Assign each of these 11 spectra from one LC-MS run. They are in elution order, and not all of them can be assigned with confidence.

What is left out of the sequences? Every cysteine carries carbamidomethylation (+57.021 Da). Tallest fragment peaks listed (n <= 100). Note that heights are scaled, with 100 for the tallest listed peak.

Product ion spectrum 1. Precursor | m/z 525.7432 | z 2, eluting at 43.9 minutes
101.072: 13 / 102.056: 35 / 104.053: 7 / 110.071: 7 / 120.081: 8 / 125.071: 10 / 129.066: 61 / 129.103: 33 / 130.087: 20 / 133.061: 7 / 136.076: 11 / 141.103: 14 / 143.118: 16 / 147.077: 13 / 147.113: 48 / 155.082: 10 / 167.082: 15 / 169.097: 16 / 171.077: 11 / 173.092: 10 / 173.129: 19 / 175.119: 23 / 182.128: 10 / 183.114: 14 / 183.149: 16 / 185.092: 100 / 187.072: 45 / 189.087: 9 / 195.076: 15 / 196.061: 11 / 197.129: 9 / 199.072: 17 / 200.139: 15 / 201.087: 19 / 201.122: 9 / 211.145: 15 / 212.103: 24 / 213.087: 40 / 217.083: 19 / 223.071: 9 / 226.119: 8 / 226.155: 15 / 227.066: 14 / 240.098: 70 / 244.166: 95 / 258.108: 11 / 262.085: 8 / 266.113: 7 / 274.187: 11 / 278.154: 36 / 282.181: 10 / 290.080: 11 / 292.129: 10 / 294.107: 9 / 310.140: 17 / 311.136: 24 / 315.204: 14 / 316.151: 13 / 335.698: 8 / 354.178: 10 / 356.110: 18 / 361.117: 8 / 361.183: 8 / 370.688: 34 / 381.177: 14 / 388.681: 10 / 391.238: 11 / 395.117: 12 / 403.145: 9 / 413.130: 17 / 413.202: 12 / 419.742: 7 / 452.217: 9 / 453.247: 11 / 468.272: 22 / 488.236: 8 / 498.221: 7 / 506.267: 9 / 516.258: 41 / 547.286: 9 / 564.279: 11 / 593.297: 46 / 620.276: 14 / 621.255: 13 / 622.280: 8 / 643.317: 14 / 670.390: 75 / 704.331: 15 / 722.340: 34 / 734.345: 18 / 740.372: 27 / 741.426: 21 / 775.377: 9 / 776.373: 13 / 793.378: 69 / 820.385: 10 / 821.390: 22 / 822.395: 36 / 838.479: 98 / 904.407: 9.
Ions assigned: 147.113 (y1 +K), 278.154 (y2 +M), 391.238 (y3 +I), 506.267 (y4 +D), 593.297 (y5 +S), 722.340 (y6 +E), 793.378 (y7 +A), 258.108 (b2 +EQ), 129.103 (y1-H2O), 130.087 (y1-NH3), 704.331 (y6-H2O), 388.681 (y7-NH3++), 904.407 (y8-NH3), 452.217 (y8-H2O++), 240.098 (b2-H2O), 311.136 (b3-H2O), 102.056 (a1), 316.151 (int. SDI), 403.145 (int. AESD), 101.072 (Q immonium), 104.053 (M immonium)
Putative IDs:
1. EQAESDIMK, probability 99%
Theoretical neutral mass: 1049.4699 Da

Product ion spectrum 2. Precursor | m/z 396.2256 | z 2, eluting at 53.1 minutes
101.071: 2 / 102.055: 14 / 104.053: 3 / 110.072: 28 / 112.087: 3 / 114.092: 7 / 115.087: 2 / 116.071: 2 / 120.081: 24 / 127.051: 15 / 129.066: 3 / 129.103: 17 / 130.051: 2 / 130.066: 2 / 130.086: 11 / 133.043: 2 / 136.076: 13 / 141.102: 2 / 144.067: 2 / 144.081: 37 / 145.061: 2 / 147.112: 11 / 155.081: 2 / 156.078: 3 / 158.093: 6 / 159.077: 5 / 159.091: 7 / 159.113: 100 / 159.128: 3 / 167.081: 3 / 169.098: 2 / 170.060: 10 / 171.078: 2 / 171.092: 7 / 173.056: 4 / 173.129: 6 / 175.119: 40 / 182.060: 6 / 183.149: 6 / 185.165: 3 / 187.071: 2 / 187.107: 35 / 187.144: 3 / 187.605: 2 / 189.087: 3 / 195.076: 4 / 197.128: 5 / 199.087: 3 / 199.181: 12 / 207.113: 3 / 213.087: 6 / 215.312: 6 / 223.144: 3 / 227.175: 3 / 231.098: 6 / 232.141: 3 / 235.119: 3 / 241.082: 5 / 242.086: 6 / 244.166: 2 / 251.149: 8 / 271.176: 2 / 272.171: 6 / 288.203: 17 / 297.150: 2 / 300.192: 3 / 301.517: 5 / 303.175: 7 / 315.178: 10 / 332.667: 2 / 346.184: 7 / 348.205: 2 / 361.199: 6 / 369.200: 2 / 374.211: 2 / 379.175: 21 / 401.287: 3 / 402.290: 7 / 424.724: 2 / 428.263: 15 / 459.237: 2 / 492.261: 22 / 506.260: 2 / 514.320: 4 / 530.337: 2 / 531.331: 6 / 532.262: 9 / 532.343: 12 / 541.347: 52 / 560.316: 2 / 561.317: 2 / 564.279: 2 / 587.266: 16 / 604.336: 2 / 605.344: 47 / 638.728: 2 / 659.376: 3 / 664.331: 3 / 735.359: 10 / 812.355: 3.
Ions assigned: 175.119 (y1 +R), 232.141 (y2 +G), 379.175 (y3 +M(ox)), 492.261 (y4 +I), 605.344 (y5 +L), 303.175 (y5++), 187.107 (b2 +SV), 300.192 (b3 +L), 560.316 (b5 +IM(ox)), 158.093 (y1-NH3), 315.178 (y3-CH4SO), 428.263 (y4-CH4SO), 541.347 (y5-CH4SO), 271.176 (y5-CH4SO++), 169.098 (b2-H2O), 159.113 (a2), 374.211 (int. LIM(ox)), 104.053 (M immonium), 112.087 (R-NH3 immonium)
Putative IDs:
1. SVLIM(ox)GR, probability 55%

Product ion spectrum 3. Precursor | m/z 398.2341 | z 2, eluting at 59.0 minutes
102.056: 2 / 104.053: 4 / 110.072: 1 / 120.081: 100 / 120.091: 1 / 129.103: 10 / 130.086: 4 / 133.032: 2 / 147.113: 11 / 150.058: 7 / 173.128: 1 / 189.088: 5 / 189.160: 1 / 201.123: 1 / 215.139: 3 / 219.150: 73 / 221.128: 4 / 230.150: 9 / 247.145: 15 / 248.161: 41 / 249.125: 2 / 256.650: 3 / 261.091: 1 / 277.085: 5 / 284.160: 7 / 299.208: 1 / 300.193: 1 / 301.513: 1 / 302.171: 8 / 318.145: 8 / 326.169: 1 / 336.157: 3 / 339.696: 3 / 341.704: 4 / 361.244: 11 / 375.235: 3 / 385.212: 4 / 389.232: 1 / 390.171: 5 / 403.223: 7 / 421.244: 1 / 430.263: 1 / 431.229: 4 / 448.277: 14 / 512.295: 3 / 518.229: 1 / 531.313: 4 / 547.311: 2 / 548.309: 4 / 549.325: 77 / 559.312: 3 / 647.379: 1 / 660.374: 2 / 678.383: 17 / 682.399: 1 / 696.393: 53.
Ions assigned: 147.113 (y1 +K), 248.161 (y2 +T), 361.244 (y3 +I), 448.277 (y4 +S), 549.325 (y5 +T), 696.393 (y6 +F), 247.145 (b2 +VF), 548.309 (b5 +TSI), 129.103 (y1-H2O), 130.086 (y1-NH3), 230.150 (y2-H2O), 430.263 (y4-H2O), 531.313 (y5-H2O), 678.383 (y6-H2O), 339.696 (y6-H2O++), 219.150 (a2), 389.232 (parent-H2O++), 173.128 (int. SI-CO), 189.088 (int. TS), 201.123 (int. SI), 215.139 (int. IT), 221.128 (int. FT-CO), 249.125 (int. FT), 284.160 (int. TSI-H2O), 302.171 (int. TSI), 318.145 (int. FTS-H2O), 336.157 (int. FTS), 120.081 (F immonium)
Putative IDs:
1. VFTSITK, probability 98%
Theoretical neutral mass: 794.4538 Da

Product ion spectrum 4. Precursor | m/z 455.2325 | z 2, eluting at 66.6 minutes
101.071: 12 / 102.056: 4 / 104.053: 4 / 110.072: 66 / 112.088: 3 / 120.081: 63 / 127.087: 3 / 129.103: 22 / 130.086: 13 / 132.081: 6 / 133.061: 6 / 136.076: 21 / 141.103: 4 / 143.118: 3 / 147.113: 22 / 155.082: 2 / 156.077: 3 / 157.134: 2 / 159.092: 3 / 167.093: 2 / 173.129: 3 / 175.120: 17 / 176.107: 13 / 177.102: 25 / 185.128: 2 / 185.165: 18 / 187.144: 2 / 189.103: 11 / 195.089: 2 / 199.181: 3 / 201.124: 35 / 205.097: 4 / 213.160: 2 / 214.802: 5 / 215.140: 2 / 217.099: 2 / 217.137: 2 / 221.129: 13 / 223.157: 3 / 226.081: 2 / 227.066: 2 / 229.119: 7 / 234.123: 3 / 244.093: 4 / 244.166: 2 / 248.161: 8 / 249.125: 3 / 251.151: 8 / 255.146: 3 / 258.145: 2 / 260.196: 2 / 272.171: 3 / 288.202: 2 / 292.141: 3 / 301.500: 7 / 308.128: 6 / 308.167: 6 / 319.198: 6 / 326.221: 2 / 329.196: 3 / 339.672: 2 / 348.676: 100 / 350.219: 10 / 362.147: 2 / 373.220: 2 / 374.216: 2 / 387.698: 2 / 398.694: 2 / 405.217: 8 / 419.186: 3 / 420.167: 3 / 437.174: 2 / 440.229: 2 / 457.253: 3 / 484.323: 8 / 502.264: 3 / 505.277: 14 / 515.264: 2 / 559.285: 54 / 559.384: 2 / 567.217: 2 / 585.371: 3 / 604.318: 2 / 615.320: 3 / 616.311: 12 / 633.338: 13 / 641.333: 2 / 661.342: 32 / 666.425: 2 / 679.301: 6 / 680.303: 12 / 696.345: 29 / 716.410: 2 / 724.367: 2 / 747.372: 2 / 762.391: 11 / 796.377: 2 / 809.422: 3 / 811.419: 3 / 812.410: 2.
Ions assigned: 175.120 (y1 +R), 272.171 (y2 +P), 329.196 (y3 +G), 457.253 (y4 +Q), 604.318 (y5 +F), 661.342 (y6 +G), 762.391 (y7 +T), 249.125 (b2 +FT), 255.146 (y2-NH3), 440.229 (y4-NH3), 221.129 (a2), 101.071 (Q immonium), 112.088 (R-NH3 immonium), 120.081 (F immonium)
Putative IDs:
1. FTGFQGPR, probability 95%
Theoretical neutral mass: 908.4505 Da

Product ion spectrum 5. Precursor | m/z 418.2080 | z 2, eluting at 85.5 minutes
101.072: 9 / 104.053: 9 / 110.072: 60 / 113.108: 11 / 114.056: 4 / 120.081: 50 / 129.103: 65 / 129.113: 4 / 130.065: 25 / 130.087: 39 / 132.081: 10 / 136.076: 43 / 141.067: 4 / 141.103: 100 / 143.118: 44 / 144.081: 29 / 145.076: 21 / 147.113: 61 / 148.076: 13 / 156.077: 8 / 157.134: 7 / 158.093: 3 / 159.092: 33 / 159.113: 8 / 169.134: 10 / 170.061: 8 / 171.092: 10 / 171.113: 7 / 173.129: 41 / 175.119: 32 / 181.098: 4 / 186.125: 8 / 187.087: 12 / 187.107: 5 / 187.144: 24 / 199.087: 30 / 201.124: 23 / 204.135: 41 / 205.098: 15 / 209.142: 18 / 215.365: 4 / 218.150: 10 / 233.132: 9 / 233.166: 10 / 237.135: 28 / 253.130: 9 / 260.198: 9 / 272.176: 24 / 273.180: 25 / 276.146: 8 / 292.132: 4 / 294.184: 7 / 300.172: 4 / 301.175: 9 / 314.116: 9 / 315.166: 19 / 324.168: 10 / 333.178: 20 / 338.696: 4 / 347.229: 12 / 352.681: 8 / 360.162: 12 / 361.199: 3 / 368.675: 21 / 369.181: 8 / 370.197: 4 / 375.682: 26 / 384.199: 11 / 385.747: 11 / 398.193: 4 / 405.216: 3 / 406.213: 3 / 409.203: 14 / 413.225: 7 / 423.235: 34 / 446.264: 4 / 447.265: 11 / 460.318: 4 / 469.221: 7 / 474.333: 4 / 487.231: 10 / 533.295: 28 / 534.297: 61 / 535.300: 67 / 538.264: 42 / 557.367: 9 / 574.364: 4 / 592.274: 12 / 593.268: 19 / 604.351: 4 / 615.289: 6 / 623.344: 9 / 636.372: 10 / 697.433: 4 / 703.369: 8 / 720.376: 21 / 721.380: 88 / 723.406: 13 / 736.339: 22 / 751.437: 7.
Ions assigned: -
Putative IDs: no confident match

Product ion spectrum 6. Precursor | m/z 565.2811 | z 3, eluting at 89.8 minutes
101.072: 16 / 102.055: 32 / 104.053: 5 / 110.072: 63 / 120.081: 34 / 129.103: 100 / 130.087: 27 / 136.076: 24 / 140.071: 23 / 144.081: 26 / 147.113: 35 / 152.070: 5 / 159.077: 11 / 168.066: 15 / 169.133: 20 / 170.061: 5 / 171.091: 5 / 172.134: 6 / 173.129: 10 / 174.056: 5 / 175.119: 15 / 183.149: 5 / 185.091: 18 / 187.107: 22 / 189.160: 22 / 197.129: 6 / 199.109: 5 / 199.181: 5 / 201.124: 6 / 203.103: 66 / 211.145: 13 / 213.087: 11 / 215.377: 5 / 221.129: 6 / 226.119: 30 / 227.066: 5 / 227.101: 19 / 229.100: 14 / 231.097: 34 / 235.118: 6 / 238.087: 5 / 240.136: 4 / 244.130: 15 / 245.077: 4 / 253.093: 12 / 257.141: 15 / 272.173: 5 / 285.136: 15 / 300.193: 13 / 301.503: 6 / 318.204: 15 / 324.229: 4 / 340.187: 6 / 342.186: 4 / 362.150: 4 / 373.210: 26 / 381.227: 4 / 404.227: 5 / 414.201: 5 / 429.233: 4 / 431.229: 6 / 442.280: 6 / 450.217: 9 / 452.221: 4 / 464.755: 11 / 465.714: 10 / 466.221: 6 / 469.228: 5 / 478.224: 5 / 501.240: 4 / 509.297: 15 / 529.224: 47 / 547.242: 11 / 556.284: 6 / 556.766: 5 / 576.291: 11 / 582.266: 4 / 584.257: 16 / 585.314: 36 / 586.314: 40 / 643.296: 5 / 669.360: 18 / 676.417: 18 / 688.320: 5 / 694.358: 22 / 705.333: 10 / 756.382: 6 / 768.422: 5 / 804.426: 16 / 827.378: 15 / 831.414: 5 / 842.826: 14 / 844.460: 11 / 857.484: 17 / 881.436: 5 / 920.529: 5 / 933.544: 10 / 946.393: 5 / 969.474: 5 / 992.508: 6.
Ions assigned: -
Putative IDs: none found

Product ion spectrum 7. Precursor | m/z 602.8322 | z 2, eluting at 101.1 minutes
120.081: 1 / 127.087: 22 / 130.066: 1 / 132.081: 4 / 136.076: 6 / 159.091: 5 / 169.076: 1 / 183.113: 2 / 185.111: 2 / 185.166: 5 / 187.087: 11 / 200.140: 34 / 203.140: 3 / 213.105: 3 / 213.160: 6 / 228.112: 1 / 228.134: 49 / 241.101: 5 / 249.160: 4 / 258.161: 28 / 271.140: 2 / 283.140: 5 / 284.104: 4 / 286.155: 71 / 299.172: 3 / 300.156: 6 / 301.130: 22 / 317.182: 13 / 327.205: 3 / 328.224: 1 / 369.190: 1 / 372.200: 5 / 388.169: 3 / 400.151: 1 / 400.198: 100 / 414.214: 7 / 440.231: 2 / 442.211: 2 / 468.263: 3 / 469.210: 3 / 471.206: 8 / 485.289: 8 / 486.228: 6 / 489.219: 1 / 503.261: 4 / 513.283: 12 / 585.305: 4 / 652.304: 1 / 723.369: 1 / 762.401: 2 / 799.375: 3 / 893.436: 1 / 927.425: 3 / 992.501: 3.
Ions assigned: -
Putative IDs: no confident match

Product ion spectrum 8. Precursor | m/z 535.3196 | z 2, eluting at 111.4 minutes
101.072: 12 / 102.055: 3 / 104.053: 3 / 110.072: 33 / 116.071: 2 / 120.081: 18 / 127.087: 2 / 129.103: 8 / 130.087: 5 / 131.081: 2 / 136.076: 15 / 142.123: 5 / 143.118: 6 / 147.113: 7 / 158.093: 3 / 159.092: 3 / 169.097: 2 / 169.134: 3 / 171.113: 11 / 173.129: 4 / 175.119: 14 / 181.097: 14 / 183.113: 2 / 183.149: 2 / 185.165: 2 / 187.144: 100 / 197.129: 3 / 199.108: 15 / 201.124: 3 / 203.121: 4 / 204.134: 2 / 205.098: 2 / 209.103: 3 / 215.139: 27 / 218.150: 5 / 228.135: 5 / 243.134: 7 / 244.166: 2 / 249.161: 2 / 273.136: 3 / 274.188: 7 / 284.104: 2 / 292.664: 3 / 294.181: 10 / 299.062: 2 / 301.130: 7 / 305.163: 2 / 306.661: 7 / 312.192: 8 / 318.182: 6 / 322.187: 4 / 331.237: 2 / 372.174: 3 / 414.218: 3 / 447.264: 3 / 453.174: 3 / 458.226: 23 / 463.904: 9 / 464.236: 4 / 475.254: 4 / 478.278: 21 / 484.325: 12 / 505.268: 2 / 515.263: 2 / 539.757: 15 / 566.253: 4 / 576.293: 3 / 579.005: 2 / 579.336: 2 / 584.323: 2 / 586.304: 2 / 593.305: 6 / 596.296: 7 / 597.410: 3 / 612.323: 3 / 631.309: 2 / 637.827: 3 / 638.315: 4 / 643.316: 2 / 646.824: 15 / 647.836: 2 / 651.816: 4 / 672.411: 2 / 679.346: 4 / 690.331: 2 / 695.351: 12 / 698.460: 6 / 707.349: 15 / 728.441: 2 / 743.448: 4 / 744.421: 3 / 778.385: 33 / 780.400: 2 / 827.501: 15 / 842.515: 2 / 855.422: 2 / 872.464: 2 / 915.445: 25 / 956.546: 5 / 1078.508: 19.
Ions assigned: 175.119 (y1 +R), 484.325 (y4 +PVI), 597.410 (y5 +L), 698.460 (y6 +T), 827.501 (y7 +E), 956.546 (y8 +E), 243.134 (b2 +LE), 372.174 (b3 +E), 586.304 (b5 +TL), 158.093 (y1-NH3), 215.139 (a2), 102.055 (E immonium)
Putative IDs:
1. LEETLPVIR, probability 75%

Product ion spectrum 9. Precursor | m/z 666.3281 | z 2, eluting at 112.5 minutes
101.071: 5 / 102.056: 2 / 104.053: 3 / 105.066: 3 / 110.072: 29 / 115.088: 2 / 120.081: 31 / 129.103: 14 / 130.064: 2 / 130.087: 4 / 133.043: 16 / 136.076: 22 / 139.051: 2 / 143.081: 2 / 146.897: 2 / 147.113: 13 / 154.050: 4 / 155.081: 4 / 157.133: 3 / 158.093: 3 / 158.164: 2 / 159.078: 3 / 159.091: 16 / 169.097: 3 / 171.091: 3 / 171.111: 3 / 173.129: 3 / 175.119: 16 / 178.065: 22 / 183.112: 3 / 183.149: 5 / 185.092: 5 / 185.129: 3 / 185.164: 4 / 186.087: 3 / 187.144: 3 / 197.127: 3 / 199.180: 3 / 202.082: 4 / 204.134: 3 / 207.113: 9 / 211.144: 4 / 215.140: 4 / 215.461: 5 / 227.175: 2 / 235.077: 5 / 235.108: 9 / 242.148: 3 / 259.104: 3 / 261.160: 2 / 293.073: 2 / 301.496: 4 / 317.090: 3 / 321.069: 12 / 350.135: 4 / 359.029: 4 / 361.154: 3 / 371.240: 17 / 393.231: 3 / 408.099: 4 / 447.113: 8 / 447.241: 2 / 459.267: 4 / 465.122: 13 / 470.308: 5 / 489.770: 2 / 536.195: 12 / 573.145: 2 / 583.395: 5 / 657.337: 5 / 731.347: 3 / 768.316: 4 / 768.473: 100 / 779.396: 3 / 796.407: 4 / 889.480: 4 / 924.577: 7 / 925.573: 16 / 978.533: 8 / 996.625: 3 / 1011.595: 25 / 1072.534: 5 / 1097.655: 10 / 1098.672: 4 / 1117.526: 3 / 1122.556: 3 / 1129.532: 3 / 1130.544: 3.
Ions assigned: 175.119 (y1 +R), 459.267 (y4 +GNL), 768.473 (y7 +PLV), 1011.595 (y10 +SGV), 321.069 (b2 +CC), 408.099 (b3 +S), 465.122 (b4 +G), 158.093 (y1-NH3), 447.113 (b4-H2O), 133.043 (a1), 293.073 (a2)
Putative IDs:
1. CCSGVPLVGNLR, probability 60%

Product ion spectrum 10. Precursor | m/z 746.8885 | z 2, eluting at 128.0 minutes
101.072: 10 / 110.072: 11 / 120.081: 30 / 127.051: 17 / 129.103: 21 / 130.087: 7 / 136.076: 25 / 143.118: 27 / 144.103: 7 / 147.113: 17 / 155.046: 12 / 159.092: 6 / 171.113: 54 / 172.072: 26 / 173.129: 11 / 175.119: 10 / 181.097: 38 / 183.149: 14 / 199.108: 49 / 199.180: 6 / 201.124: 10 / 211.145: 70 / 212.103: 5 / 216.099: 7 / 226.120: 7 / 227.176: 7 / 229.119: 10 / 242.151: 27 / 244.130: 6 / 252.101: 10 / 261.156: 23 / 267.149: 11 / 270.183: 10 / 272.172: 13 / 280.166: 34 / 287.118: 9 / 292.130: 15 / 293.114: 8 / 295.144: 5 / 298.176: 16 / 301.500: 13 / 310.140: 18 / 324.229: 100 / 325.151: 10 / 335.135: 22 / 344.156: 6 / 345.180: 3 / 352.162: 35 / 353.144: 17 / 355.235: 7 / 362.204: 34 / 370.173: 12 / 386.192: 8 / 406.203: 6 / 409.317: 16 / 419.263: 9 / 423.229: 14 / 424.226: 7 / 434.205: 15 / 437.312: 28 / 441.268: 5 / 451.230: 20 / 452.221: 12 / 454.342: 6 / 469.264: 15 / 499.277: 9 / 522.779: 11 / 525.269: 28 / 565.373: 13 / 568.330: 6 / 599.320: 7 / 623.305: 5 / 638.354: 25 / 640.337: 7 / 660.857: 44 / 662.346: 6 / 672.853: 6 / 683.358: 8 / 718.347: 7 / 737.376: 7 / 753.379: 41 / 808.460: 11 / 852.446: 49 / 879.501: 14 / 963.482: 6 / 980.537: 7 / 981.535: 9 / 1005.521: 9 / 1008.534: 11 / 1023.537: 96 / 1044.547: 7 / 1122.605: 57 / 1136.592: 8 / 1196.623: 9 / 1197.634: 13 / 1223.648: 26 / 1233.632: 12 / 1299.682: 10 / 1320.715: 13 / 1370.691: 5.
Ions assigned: -
Putative IDs: unassigned

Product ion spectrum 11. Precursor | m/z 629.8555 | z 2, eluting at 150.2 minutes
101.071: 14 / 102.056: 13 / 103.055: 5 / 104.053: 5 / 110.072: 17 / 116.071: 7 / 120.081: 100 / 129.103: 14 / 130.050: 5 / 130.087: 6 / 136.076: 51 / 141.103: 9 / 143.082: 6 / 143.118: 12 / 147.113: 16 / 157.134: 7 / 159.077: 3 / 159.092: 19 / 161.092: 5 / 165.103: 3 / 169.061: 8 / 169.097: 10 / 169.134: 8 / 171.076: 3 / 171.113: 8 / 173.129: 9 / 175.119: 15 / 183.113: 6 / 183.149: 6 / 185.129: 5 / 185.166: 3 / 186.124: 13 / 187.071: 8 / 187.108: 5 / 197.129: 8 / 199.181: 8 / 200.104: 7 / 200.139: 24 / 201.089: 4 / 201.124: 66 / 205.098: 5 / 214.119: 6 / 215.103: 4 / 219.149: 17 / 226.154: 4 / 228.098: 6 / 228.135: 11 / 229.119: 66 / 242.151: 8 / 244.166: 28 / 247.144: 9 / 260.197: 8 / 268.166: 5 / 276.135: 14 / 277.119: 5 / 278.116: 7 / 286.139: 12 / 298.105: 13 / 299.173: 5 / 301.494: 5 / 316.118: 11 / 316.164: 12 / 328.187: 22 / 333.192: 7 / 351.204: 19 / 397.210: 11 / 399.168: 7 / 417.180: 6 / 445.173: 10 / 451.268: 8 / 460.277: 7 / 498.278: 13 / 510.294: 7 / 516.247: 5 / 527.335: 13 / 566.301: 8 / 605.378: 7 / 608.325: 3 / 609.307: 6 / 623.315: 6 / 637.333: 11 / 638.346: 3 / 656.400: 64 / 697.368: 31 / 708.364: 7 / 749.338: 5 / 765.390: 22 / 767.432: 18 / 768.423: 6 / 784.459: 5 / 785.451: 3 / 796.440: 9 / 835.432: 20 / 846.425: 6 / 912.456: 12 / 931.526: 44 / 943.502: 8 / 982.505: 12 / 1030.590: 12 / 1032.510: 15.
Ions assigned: -
Putative IDs: no reliable match

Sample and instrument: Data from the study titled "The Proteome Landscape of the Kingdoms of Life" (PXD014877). Automated in-StageTip (PreOmics iST) lysis, reduction and alkylation at 95 °C, trypsin/LysC digestion; eukaryotic peptides fractionated into 8 high-pH reversed-phase fractions; nanoLC on uPAC micropillar columns, label-free DDA on Q Exactive HF-X. Experimental condition: organism: Gallus gallus; fraction: high-pH fraction 7. Protease for the digest: trypsin. MS2 fragmentation method: HCD.